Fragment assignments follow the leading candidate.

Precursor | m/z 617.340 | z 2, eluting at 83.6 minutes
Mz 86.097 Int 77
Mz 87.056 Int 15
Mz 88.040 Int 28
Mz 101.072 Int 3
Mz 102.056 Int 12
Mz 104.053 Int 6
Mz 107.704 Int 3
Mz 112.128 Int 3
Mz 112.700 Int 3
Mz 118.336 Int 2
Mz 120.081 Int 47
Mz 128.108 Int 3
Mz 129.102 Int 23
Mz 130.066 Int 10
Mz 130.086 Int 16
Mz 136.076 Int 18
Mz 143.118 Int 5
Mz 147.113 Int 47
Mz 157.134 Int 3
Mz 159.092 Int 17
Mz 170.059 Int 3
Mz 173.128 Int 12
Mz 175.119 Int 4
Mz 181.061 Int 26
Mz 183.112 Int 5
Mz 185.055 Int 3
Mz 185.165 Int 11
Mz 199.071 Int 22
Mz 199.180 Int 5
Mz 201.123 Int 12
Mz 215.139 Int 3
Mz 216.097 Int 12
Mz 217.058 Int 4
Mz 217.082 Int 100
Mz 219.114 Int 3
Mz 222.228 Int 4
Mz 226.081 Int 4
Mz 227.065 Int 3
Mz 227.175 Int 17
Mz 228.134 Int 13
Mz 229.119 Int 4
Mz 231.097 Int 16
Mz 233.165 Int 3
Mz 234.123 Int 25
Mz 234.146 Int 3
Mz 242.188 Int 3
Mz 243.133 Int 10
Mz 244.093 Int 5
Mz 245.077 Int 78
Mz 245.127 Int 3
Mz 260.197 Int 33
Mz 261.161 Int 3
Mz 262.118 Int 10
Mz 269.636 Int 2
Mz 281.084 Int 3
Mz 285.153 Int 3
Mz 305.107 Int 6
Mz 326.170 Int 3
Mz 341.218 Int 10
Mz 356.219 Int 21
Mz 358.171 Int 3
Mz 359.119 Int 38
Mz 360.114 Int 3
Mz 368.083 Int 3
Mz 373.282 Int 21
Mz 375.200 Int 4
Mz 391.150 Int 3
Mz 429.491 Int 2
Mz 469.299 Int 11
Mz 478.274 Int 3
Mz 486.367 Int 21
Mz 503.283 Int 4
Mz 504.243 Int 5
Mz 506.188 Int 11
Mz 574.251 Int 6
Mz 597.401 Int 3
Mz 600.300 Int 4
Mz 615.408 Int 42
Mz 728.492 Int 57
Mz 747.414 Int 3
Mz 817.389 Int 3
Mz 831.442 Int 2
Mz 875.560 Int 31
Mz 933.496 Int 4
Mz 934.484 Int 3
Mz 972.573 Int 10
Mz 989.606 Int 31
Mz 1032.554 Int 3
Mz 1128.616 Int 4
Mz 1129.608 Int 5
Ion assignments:
* 86.10 = imm. L/I
* 87.06 = imm. N
* 88.04 = a1
* 102.06 = imm. E
* 120.08 = imm. F
* 129.10 = y1-18
* 130.09 = y1-17
* 147.11 = y1
* 199.18 = int. LL-28
* 215.14 = int. LE-28
* 216.10 = int. EN-28
* 217.08 = a2
* 226.08 = int. EN-18
* 227.07 = b2-18
* 227.18 = int. LL
* 233.17 = int. FL-28
* 234.12 = int. NF-28
* 242.19 = y2-18
* 243.13 = int. LE
* 244.09 = int. EN
* 245.08 = b2
* 260.20 = y2
* 261.16 = int. FL
* 262.12 = int. NF
* 356.22 = int. LEL
* 359.12 = b3
* 373.28 = y3
* 375.20 = int. NFL
* 469.30 = int. LELL
* 486.37 = y4
* 503.28 = int. FLEL
* 504.24 = int. ENFL
* 506.19 = b4
* 597.40 = y5-18
* 615.41 = y5
* 728.49 = y6
* 875.56 = y7
* 972.57 = y8-17
* 989.61 = y8
First choice: N(deam)ENFLELLIK, probability 0.98
Chemical formula: C57H92N12O18
Theoretical neutral mass: 1232.6653 Da
Protein match: Uncharacterized protein (PSYICH_LOCUS3426, A0A9P0G9R7)
Protein positions: 13-22
Protein's organism: Psylliodes chrysocephalus

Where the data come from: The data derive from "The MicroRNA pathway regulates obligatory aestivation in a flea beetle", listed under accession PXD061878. The biological material was derived from Psylliodes chrysocephalus. Proteolysis was carried out with trypsin. Peptides were fragmented with HCD and the spectra were recorded on Q Exactive.